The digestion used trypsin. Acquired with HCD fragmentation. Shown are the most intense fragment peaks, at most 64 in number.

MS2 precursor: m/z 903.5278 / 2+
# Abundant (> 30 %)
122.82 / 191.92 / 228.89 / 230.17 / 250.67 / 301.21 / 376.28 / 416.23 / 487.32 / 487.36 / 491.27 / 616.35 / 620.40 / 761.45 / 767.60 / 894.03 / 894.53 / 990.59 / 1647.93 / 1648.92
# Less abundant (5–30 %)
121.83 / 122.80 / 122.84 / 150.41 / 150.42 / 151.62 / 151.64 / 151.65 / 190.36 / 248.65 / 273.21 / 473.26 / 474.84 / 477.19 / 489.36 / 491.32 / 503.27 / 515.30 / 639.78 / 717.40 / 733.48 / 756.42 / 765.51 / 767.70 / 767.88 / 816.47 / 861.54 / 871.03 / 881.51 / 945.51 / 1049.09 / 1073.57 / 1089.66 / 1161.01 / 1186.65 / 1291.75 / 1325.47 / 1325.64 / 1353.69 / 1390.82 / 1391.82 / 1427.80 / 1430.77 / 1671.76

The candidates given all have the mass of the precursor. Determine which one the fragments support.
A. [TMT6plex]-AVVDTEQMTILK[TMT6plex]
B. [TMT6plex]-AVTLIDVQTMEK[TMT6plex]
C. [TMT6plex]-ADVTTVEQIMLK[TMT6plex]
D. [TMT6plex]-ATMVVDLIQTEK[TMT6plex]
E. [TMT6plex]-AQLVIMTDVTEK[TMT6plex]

Option C, [TMT6plex]-ADVTTVEQIMLK[TMT6plex]. b and y ions that find a matching peak: 4 for A, 3 for B, 19 for C, 3 for D and 3 for E.

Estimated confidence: secure
Assignments: intact tag 230.17; a(1) 273.21; b(1) 301.21; y(1) 376.28; b(2) 416.23; y(2) 489.36; b(3) 515.30; b(4) 616.35; y(3) 620.40; b(5) 717.40; y(4) 733.48; b(6) 816.47; y(5) 861.54; parent-18^2 894.53; b(7) 945.51; y(6) 990.59; b(8) 1073.57; y(7) 1089.66; b(9) 1186.65; y(9) 1291.75; y(10) 1390.82; y(10) M+1 1391.82; b(11) 1430.77